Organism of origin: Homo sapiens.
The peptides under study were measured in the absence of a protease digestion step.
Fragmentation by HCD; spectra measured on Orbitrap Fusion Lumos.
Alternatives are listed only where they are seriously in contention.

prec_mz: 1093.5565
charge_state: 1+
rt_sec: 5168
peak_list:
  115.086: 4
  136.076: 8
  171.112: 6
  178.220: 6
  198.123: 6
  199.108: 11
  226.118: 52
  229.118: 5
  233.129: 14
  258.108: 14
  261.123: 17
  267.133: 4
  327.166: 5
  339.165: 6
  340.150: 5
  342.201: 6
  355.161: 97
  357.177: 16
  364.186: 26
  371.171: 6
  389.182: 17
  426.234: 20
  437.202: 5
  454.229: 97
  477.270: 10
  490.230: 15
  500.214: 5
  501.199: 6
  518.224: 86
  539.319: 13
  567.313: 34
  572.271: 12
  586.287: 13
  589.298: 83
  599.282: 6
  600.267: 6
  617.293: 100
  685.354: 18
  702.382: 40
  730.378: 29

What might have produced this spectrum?
1. YPQEVIPTF (very high, 99%)

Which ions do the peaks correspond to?
m/z 617.293: b5
m/z 454.229: int. PQEV
m/z 355.161: int. PQE
m/z 518.224: b4
m/z 589.298: a5
m/z 702.382: a6
m/z 567.313: int. PQEVI
m/z 730.378: b6
m/z 364.186: y3
m/z 261.123: b2
m/z 389.182: b3
m/z 357.177: int. QEV
m/z 490.230: a4
m/z 233.129: a2
m/z 477.270: y4
m/z 136.076: Y immonium
m/z 501.199: b4-17
m/z 600.267: b5-17
m/z 339.165: int. QEV-18
m/z 342.201: int. EVI
m/z 599.282: b5-18
m/z 500.214: b4-18
m/z 267.133: y2

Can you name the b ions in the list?
b2, b3, b4, b5 and b6.

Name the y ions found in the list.
y2, y3 and y4.

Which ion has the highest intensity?
The ion b5 gives the peak at m/z 617.293; it corresponds to the first 5 residues (YPQEV), charge 1+.